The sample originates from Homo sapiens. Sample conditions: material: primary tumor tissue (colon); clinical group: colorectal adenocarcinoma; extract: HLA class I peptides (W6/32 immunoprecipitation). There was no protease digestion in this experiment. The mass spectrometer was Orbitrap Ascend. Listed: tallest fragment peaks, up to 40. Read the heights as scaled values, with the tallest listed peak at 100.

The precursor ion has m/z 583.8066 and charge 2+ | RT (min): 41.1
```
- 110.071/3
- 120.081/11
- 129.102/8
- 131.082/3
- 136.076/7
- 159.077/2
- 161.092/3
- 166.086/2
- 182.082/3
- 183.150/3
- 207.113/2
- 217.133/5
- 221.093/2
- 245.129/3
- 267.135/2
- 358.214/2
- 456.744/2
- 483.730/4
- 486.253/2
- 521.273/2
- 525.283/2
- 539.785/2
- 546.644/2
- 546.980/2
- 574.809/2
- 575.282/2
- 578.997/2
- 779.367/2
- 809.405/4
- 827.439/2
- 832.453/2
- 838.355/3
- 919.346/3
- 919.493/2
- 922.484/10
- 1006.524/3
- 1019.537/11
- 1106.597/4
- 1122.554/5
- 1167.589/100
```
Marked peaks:
161.092 → y2
809.405 → y9
922.484 → y10
1019.537 → y11
245.129 → b2
358.214 → b3
832.453 → b8
919.493 → b9
1006.524 → b10
217.133 → a2
574.809 → p-H2O^2
120.081 → immonium F
Possible identities:
1. FPLTKSASSSAA (prob. 99%)
Precursor mass error: +0.6 ppm
Share of listed intensity explained: 25%
Source protein: Vacuolar protein sorting-associated protein 37A (VPS37A, Q8NEZ2)
Position in protein: 5-16
Organism: Homo sapiens
Order not fixed by the main ion series: T4-S8